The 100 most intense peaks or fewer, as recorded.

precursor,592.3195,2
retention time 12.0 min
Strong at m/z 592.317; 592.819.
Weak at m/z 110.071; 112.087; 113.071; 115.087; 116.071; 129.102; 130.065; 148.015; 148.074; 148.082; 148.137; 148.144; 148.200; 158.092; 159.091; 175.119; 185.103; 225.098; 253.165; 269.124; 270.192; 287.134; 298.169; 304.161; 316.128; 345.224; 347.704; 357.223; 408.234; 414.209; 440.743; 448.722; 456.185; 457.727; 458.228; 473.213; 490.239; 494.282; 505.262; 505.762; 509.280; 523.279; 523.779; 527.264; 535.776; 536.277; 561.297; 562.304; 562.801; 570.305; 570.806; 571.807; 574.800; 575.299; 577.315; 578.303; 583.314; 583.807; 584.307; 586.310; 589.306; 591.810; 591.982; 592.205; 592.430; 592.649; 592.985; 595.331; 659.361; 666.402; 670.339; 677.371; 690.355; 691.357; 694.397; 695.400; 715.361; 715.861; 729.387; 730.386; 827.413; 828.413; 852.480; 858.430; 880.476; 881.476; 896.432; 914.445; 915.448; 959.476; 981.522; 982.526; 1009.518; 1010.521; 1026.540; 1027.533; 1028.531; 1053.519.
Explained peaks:
m/z 175.12: y1+ +R
m/z 304.16: y2+ +E
m/z 490.24: y3+ +W
m/z 589.31: y4+ +V
m/z 690.36: y5+ +T
m/z 827.41: y6+ +H
m/z 414.21: y6++
m/z 914.45: y7+ +S
m/z 457.73: y7++
m/z 535.78: y8++ +R
m/z 270.19: b2+ +LR
m/z 357.22: b3+ +S
m/z 494.28: b4+ +H
m/z 595.33: b5+ +T
m/z 298.17: b5++
m/z 694.40: b6+ +V
m/z 347.70: b6++
m/z 880.48: b7+ +W
m/z 440.74: b7++
m/z 1009.52: b8+ +E
m/z 505.26: b8++
m/z 158.09: y1-NH3+
m/z 287.13: y2-NH3+
m/z 473.21: y3-NH3+
m/z 896.43: y7-H2O+
m/z 448.72: y7-H2O++
m/z 1053.52: y8-NH3+
m/z 527.26: y8-NH3++
m/z 253.17: b2-NH3+
m/z 577.32: b5-H2O+
m/z 578.30: b5-NH3+
m/z 677.37: b6-NH3+
m/z 666.40: a6+
m/z 852.48: a7+
m/z 981.52: a8+
m/z 583.31: precursor-H2O++
m/z 583.81: precursor-NH3++
m/z 592.32: precursor++
m/z 225.10: int(SH)
m/z 316.13: int(WE)
m/z 110.07: H immonium
m/z 112.09: R-NH3 immonium
m/z 159.09: W immonium
m/z 458.23: y7++ isotope
m/z 505.76: b8++ isotope
m/z 536.28: y8++ isotope
m/z 584.31: precursor-NH3++ isotope
m/z 592.82: precursor++ isotope
m/z 691.36: y5+ isotope
m/z 695.40: b6+ isotope
m/z 828.41: y6+ isotope
m/z 881.48: b7+ isotope
m/z 915.45: y7+ isotope
m/z 982.53: a8+ isotope
m/z 1010.52: b8+ isotope
Suggested sequence: LRSHTVWER
ID confidence: 99%
Calculated monoisotopic mass: 1182.6258 Da; Error: -1.1 ppm; Matched intensity: 85%; Backbone bonds with an ion: 8 of 8; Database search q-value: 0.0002; Source protein: Myomesin-2 (MYOM2, P54296)

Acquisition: Taxonomy: Homo sapiens. Conditions of this sample: material: right atrium biopsy; clinical group: mitral valve regurgitation; fraction: 3. Proteins were subjected to digestion with trypsin. Run on Q Exactive, fragmented with HCD.